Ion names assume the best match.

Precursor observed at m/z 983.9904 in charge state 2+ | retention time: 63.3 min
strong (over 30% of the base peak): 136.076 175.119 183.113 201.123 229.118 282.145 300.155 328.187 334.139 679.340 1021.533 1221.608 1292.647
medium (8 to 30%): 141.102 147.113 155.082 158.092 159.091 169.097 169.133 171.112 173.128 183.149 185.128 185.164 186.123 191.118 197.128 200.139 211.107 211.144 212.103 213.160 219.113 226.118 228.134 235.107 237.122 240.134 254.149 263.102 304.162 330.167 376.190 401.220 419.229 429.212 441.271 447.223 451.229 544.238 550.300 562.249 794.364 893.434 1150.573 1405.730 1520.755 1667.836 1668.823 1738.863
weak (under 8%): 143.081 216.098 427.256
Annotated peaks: y1 +R (175.12) | y2 +E (304.16) | y3 +F (451.23) | y4 +V (550.30) | y5 +E (679.34) | y6 +D (794.36) | y7 +V (893.43) | y8 +K (1021.53) | y9 +E (1150.57) | y10 +A (1221.61) | y11 +A (1292.65) | y12 +I (1405.73) | y13 +D (1520.76) | y14 +F (1667.84) | y15 +A (1738.86) | b2 +EV (229.12) | b3 +A (300.16) | b4 +F (447.22) | b5 +D (562.25) | y1-NH3 (158.09) | b2-H2O (211.11) | b3-H2O (282.15) | b4-H2O (429.21) | b5-H2O (544.24) | a2 (201.12) | a4 (419.23) | internal AA (143.08) | internal VA (171.11) | internal IA (185.13) | internal AF-CO (191.12) | internal AF (219.11) | internal FD-CO (235.11) | internal FD (263.10) | internal AFD (334.14)
Possible peptides:
1. EVAFDIAAEKVDEVFER (confidence 0.99)
Mods: none; Molecular formula: C88H135N21O30; Precursor mass error: -1.1 ppm; Matched intensity: 70%; Backbone bonds with an ion: 15 of 16; Observed mass: 1965.966 Da; Order taken from the database: E1-V2

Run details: Proteolysis was carried out with trypsin. The technique used to fragment the peptides was HCD.